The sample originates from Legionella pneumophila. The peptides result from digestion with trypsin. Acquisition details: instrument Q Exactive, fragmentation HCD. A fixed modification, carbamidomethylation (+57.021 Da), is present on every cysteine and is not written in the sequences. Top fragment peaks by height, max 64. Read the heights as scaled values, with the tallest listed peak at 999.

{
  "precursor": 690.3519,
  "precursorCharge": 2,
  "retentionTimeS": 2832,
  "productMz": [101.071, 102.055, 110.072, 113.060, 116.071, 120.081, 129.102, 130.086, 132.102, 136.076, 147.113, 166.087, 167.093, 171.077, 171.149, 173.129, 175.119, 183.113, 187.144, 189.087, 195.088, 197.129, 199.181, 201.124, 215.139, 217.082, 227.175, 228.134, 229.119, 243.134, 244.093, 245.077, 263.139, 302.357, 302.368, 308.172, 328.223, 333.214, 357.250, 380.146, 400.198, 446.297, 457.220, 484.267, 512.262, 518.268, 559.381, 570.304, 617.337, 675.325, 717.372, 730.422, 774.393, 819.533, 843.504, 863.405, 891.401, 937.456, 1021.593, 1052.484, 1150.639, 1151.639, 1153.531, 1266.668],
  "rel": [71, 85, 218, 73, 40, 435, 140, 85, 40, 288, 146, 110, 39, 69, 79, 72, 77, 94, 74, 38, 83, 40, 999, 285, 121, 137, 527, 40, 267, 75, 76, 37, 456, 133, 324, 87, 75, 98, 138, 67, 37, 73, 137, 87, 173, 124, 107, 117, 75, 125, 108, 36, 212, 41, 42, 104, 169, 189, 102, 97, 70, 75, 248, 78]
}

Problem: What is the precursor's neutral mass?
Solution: 1378.689 Da, which is the difference m/z − 1.00728 multiplied by 2.

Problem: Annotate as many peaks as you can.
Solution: 166.087: y1 +F; 263.139: y2 +P; 400.198: y3 +H; 457.220: y4 +G; 570.304: y5 +I; 717.372: y6 +F; 774.393: y7 +G; 937.456: y8 +Y; 1052.484: y9 +D; 1153.531: y10 +T; 227.175: b2 +LL; 328.223: b3 +T; 199.181: a2; 167.093: internal GH-CO; 187.144: internal LT-CO; 189.087: internal TD-CO; 195.088: internal GH; 197.129: internal LT-H2O; 215.139: internal LT; 217.082: internal TD; 308.172: internal IGH; 380.146: internal TDY; 110.072: imm H; 120.081: imm F; 136.076: imm Y

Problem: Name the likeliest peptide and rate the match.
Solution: LLTDYGFIGHPF
Confidence in the match: 0.99